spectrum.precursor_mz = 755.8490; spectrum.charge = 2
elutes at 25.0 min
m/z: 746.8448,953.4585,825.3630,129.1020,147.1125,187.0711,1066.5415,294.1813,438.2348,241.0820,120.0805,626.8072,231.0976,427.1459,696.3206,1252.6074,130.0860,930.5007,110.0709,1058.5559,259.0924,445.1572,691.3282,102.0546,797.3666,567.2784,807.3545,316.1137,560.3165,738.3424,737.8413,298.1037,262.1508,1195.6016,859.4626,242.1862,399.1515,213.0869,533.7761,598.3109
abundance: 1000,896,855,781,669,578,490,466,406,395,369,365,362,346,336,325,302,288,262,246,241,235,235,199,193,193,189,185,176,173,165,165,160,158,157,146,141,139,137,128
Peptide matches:
  EEGELKEEEGSFK: 0.99
PTMs: none; Chemical formula: C64H99N15O27; Calculated monoisotopic mass: 1509.6835 Da; Bond coverage: 11 of 12; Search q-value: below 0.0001; Precursor neutral mass: 1509.683 Da; Order not shown by the fragments: G10-S11
Assignments: 746.8448 [prec-18(2+)] | 953.4585 [y8] | 825.3630 [y7] | 129.1020 [y1-18] | 147.1125 [y1] | 187.0711 [int(EG)] | 1066.5415 [y9] | 294.1813 [y2] | 438.2348 [y4] | 241.0820 [b2-18] | 120.0805 [immonium F] | 626.8072 [y11(2+)] | 231.0976 [a2] | 427.1459 [b4-18] | 696.3206 [y6] | 1252.6074 [y11] | 130.0860 [y1-17] | 259.0924 [b2] | 445.1572 [b4] | 691.3282 [y12(2+)] | 102.0546 [a1] | 797.3666 [b7-18] | 567.2784 [y5] | 807.3545 [y7-18] | 316.1137 [b3] | 298.1037 [b3-18] | 242.1862 [int(LK)] | 533.7761 [y9(2+)]

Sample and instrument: The sample was taken from Prevotella intermedia ATCC 25611 = DSM 20706. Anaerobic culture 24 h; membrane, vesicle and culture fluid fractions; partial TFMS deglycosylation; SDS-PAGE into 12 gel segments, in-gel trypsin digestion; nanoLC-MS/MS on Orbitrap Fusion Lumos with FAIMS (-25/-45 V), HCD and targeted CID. Experimental condition: strain: ATCC 25611; medium: brain-heart infusion and tryptic soy broth with hemin, vitamin K and cysteine; time: 24 h growth. Enzymatic digestion was performed using trypsin. Instrument = Orbitrap Fusion Lumos.